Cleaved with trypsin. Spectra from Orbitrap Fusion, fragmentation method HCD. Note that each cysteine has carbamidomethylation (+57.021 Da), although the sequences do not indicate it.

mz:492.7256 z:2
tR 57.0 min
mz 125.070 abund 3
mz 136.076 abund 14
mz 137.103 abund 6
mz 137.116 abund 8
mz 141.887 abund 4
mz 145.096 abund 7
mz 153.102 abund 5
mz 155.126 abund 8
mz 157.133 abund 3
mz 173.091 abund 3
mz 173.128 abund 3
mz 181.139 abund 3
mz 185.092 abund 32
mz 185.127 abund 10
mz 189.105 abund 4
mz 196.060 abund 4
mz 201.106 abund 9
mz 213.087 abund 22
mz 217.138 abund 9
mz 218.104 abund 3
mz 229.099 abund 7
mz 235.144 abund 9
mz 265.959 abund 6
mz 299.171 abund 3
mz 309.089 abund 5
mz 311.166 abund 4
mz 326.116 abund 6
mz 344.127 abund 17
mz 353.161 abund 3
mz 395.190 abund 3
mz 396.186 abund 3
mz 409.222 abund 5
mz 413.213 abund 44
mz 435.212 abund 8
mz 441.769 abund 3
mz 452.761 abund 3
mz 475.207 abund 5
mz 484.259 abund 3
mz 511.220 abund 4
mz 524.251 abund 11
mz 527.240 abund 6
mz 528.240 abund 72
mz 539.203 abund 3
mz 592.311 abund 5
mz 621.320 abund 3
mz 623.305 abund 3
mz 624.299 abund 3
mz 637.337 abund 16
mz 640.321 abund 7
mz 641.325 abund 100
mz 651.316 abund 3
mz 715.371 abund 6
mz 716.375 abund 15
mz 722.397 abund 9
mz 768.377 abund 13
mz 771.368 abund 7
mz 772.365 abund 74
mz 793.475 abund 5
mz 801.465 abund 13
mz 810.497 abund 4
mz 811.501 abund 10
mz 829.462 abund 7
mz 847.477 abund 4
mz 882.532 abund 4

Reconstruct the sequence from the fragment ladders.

A precursor at m/z 492.7256 with charge 2+ means a neutral mass of 983.437 Da.

Start at 19.018 (water plus a proton) and follow the y series from the C-terminus:
y1 185.127: +166.109 = R(+10.01)
y2 299.171: +114.044 = N
y3 413.213: +114.042 = N
y4 528.240: +115.027 = D
y5 641.325: +113.085 = L/I
y6 772.365: +131.040 = M
Remainder from the last y ion to MH+: 212.08 = a gap that could be D + P

Beginning at a proton (1.007), read the b ions from the N-terminus:
b2 213.087: +212.080 = a gap that could be D + P
b3 344.127: +131.040 = M

So far the sequence reads [212.080 Da]MLDNNR[Label:13C(6)15N(4)], with masses in place of the unread parts. Any L could be I.

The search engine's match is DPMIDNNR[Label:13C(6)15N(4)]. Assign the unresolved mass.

212.080 = DP (calculated 212.080)
Whole peptide: calculated 983.437 Da, measured 983.437.

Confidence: 0.99
Peak identities:
185.092  a2
185.127  y1
201.106  int PM-CO
213.087  b2
229.099  int PM
299.171  y2
326.116  b3-H2O
344.127  b3
396.186  y3-NH3
413.213  y3
435.212  y7²⁺
528.240  y4
624.299  y5-NH3
641.325  y5
772.365  y6